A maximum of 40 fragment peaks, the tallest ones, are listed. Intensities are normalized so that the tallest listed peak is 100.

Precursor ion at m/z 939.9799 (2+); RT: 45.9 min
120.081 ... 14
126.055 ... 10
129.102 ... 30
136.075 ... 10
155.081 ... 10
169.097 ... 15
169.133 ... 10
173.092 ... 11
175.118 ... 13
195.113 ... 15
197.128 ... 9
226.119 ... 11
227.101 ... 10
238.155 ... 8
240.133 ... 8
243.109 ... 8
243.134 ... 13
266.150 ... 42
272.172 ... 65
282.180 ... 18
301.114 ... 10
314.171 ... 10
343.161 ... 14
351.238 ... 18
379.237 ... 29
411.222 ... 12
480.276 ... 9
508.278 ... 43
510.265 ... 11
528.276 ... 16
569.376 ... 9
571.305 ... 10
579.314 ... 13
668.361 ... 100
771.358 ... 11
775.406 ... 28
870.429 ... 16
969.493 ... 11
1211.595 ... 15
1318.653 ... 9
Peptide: DGQKVNEVVGANPPALEAA
Reliability: good
Modified residues: none
Elemental formula: C80H131N23O29
Mass error: -1.6 ppm
Matched intensity: 50%
Backbone bonds with an ion: 7 of 18
Neutral mass: 1877.945 Da
Cleavage: one end was not made by the enzyme
Peak assignments: [(668.361, "y7"), (508.278, "int. PPALE"), (266.150, "int. PPA"), (282.180, "int. PAL"), (528.276, "b5"), (870.429, "b8"), (1211.595, "b12"), (343.161, "int. VNE"), (579.314, "int. PPALEA"), (411.222, "int. PALE"), (969.493, "b9"), (510.265, "b5-H2O"), (771.358, "b7"), (301.114, "b3"), (314.171, "int. ALE"), (571.305, "y6"), (243.109, "int. GAN")]

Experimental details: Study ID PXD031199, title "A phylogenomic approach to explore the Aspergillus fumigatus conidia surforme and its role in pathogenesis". Trypsin shaving of the conidial surface of four Aspergillus species (A. fumigatus, A. fischeri, A. oerlinghausenensis, A. lentulus) in resting and swollen (4 h germinated) conidia. The aim is to find surface proteins unique to A. fumigatus. Three biological replicates per species. Sample details: material: conidial surface peptides (trypsin shaving); medium: potato dextrose agar. enzyme=trypsin. The mass spectrometer was Q Exactive HF.